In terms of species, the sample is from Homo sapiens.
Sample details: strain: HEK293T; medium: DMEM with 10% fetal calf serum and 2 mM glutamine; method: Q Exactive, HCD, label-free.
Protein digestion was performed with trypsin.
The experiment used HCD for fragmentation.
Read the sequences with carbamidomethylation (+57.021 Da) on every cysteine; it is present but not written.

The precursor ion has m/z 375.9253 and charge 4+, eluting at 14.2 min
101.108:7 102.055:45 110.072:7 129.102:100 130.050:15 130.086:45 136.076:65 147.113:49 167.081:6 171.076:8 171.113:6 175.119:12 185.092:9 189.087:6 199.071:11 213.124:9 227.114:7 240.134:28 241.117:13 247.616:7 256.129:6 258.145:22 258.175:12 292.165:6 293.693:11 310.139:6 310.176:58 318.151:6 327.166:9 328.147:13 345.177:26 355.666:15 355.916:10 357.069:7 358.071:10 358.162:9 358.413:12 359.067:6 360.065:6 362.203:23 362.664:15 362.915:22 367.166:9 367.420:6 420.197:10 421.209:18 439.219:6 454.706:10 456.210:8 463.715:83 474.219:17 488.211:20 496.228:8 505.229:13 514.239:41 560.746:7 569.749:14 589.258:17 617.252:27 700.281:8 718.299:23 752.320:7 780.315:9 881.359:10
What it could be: {"KESETSREDEYK": "confident, 99%"}
Modifications: none | Molecular formula: C61H97N17O27 | Precursor error: -1.3 ppm | Backbone bonds with an ion: 8 of 11 | Protein's organism: Homo sapiens | Precursor neutral mass: 1499.672 Da | Order taken from the database: K1-E2, R7-D9
Fragment matches:
ion	m/z
y1-H2O+	129.102
y7++	463.715
imm. Y	136.076
y2+	310.176
y1+	147.113
imm. E	102.055
y1-NH3+	130.086
y8++	514.239
b2-H2O+	240.134
b3+	345.177
b2+	258.145
internal-SRED	488.211
y3-H2O+	421.209
b4+	474.219
y9-H2O++	569.749
y8-H2O++	505.229
b3-NH3+	328.147
b2-NH3+	241.117
y7-H2O++	454.706
y6++	420.197
b3-H2O+	327.166
internal-TS-H2O	171.076
b4-H2O+	456.210
a1+	101.108
internal-TS	189.087
y3+	439.219
y2-H2O+	292.165